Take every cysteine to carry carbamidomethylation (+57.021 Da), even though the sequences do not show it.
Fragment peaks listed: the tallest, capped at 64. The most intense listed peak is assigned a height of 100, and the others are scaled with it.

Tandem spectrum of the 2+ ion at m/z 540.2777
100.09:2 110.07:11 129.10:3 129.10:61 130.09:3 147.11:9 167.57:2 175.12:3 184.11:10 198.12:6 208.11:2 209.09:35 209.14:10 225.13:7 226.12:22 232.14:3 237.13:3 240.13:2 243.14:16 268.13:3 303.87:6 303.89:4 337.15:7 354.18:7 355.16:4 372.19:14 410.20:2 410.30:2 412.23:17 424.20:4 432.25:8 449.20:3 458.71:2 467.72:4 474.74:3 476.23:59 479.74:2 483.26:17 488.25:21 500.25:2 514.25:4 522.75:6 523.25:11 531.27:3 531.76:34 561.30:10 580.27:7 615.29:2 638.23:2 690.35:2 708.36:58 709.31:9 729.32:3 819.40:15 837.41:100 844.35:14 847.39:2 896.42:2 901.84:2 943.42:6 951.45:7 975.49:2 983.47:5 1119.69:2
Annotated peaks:
147.11: y1 +K
432.25: y3 +RE
561.30: y4 +E
708.36: y5 +F
837.41: y6 +E
483.26: y7++ +K
243.14: b2 +NK
372.19: b3 +E
129.10: y1-H2O
130.09: y1-NH3
690.35: y5-H2O
819.40: y6-H2O
410.20: y6-H2O++
474.74: y7-NH3++
225.13: b2-H2O
226.12: b2-NH3
354.18: b3-H2O
355.16: b3-NH3
458.71: b7-NH3++
531.27: precursor-H2O++
531.76: precursor-NH3++
Peptide: NKEFEREK
Confidence in the match: firm, 99%
PTMs: none
Calculated mass: 1078.5407 Da
Precursor error: +0.1 ppm
Matched intensity: 56%
Backbone bonds with an ion: 6 of 7
Protein match: Leucine-rich repeat flightless-interacting protein 1 (LRRFIP1, Q32MZ4)
Position in protein: 217-224
Organism: Homo sapiens

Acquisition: Species sampled: Homo sapiens. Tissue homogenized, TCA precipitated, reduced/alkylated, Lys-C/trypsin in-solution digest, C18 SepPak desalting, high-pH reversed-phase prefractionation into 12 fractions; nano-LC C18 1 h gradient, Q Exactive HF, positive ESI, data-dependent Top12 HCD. Experimental condition: material: right atrium biopsy; clinical group: mitral valve regurgitation; fraction: 2. The digest was prepared with trypsin. Spectra were acquired by HCD fragmentation.